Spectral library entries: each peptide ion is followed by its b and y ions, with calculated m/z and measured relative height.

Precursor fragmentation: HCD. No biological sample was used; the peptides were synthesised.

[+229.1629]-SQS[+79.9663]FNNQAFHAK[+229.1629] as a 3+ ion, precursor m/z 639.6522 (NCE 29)
292.690  66 "y3²⁺"
366.224  23 "y4²⁺"
376.276  48 "y1"
401.742  15 "y5²⁺"
447.313  100 "y2"
465.772  5 "y6²⁺"
522.793  6 "y7²⁺"
579.815  4 "y8²⁺"
584.372  74 "y3"
653.349  10 "y9²⁺"
731.440  33 "y4"
735.822  4 "b10²⁺"
736.848  3 "y10²⁺"
802.477  17 "y5"
873.371  6 "b5"
987.413  6 "b6"
1115.472  2 "b7"
1186.509  5 "b8"
1333.578  5 "b9"

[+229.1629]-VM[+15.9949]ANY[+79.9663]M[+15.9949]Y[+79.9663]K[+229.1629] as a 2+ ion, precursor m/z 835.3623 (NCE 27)
329.239  100 "b1"
376.276  22 "y1"
476.274  48 "b2"
547.311  20 "b3"
619.305  6 "y2"
661.354  18 "b4"
671.247  9 "y7²⁺"
766.341  8 "y3"
904.384  9 "b5"
1009.370  12 "y4"
1123.413  13 "y5"
1194.450  23 "y6"
1294.449  5 "b7"
1341.486  24 "y7"

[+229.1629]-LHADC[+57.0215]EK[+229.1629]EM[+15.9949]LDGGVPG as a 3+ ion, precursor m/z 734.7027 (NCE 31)
173.092  100 "y2"
272.160  2 "y3"
333.692  2 "b4²⁺"
343.254  5 "b1"
413.708  1 "b5²⁺"
478.229  1 "b6²⁺"
480.313  3 "b2"
551.350  2 "b3"
656.858  6 "b7²⁺"
666.377  6 "b4"
721.379  9 "b8²⁺"
794.897  7 "b9²⁺"
851.439  3 "b10²⁺"
908.952  14 "b11²⁺"
937.463  4 "b12²⁺"
955.451  1 "b6"
965.974  54 "b13²⁺"
1015.508  52 "b14²⁺"

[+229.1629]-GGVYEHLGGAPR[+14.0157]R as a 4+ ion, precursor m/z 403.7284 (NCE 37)
175.119  29 "y1"
221.648  5 "y3²⁺"
257.166  2 "y4²⁺"
285.677  5 "y5²⁺"
287.192  7 "b1"
293.175  10 "y8³⁺"
314.188  59 "y6²⁺"
344.213  61 "b2"
370.730  65 "y7²⁺"
436.727  11 "b6²⁺"
439.259  21 "y8²⁺"
442.288  6 "y3"
443.282  100 "b3"
503.781  8 "y9²⁺"
570.347  2 "y5"
585.809  6 "b10²⁺"
606.345  42 "b4"
627.369  11 "y6"
735.387  42 "b5"
740.453  5 "y7"

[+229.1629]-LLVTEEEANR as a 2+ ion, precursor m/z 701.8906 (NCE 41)
175.119  69 "y1"
289.162  9 "y2"
343.254  100 "b1"
360.199  46 "y3"
456.338  77 "b2"
489.242  27 "y4"
555.407  50 "b3"
618.284  26 "y5"
656.454  25 "b4"
747.327  8 "y6"
785.497  34 "b5"
848.374  22 "y7"
914.540  25 "b6"
947.443  20 "y8"
1043.582  13 "b7"
1060.527  26 "y9"
1114.619  3 "b8"

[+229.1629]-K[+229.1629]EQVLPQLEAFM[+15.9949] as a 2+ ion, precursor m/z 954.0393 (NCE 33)
166.053  95 "y1"
313.122  100 "y2"
384.159  20 "y3"
513.201  6 "y4"
577.371  13 "b6²⁺"
587.428  13 "b1"
626.285  6 "y5"
641.400  91 "b7²⁺"
697.942  40 "b8²⁺"
716.471  11 "b2"
762.464  80 "b9²⁺"
797.982  49 "b10²⁺"
844.529  19 "b3"
851.397  14 "y7"
871.516  7 "b11²⁺"
943.598  44 "b4"
964.481  1 "y8"
1056.682  86 "b5"
1281.793  8 "b7"
1394.877  4 "b8"
1523.920  2 "b9"
1594.957  1 "b10"

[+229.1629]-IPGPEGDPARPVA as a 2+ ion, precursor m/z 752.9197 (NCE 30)
286.176  5 "y3"
343.254  100 "b1"
440.307  2 "b2"
497.328  3 "b3"
504.759  3 "y10²⁺"
533.270  1 "y11²⁺"
581.796  14 "y12²⁺"
610.367  96 "y6"
708.396  2 "b12²⁺"
723.424  2 "b5"
782.416  4 "y8"
895.472  29 "b7"
1008.511  1 "y10"
1065.532  2 "y11"
1162.585  37 "y12"

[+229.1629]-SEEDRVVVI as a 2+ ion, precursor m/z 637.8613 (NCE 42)
132.102  9 "y1"
231.170  27 "y2"
317.202  19 "b1"
330.239  3 "y3"
423.711  100 "b5²⁺"
446.245  39 "b2"
473.246  22 "b6²⁺"
522.780  33 "b7²⁺"
572.314  14 "b8²⁺"
575.287  58 "b3"
585.408  61 "y5"
690.314  71 "b4"
700.435  28 "y6"
846.415  5 "b5"
958.520  12 "y8"

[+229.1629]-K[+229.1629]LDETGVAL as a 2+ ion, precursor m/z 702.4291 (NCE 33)
132.102  3 "y1"
203.139  9 "y2"
472.794  11 "b4²⁺"
523.318  12 "b5²⁺"
551.829  67 "b6²⁺"
601.363  100 "b7²⁺"
636.882  71 "b8²⁺"
815.539  2 "b3"
944.582  2 "b4"
1045.629  2 "b5"
1102.651  3 "b6"
1201.719  2 "b7"

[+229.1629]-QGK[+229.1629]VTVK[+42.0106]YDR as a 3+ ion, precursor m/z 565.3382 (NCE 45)
175.119  100 "y1"
290.146  5 "y2"
358.229  20 "b1"
386.758  11 "b3²⁺"
415.250  4 "b2"
436.292  15 "b4²⁺"
453.209  7 "y3"
486.816  37 "b5²⁺"
536.350  15 "b6²⁺"
621.403  8 "b7²⁺"
623.315  9 "y4"
668.893  7 "y9²⁺"
722.383  5 "y5"
760.448  9 "b9²⁺"
823.431  10 "y6"
922.499  5 "y7"